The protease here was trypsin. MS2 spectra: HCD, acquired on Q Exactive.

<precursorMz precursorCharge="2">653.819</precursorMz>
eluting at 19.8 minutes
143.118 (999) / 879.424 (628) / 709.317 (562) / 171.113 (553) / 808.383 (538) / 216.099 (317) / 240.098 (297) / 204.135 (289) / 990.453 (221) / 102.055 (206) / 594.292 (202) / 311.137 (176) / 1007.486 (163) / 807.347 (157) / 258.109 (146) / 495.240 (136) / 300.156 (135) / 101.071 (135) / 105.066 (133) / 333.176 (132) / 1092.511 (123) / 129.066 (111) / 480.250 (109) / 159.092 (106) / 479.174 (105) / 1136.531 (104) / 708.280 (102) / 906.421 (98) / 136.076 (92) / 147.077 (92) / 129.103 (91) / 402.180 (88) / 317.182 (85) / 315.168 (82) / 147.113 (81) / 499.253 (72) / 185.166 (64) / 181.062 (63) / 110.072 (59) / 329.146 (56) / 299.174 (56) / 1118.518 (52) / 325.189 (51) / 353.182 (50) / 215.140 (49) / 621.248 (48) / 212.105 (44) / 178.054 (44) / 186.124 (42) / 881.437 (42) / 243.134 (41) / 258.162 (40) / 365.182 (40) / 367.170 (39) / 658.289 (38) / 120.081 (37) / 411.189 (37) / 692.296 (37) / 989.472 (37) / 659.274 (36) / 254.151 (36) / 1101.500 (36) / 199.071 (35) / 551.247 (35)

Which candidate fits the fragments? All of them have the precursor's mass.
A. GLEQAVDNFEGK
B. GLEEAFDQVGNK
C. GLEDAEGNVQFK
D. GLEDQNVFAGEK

Which one? A, GLEQAVDNFEGK.

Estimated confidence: 99%
Identified fragments: 101.07 (Imm-Q), 102.06 (Imm-E), 120.08 (Imm-F), 129.10 (y1-H2O), 143.12 (a2), 147.11 (y1), 171.11 (b2), 186.12 (y2-H2O), 204.14 (y2), 215.14 (internal LE-CO), 240.10 (internal EQ-H2O), 243.13 (internal LE), 258.11 (internal EQ), 299.17 (internal QAV), 300.16 (b3), 311.14 (internal EQA-H2O), 315.17 (y3-H2O), 329.15 (internal EQA), 333.18 (y3), 411.19 (b4-NH3), 480.25 (y4), 495.24 (y9-H2O²⁺), 499.25 (b5), 594.29 (y5), 692.30 (y6-NH3), 709.32 (y6), 808.38 (y7), 879.42 (y8), 989.47 (y9-H2O), 990.45 (y9-NH3), 1007.49 (y9), 1118.52 (y10-H2O), 1136.53 (y10)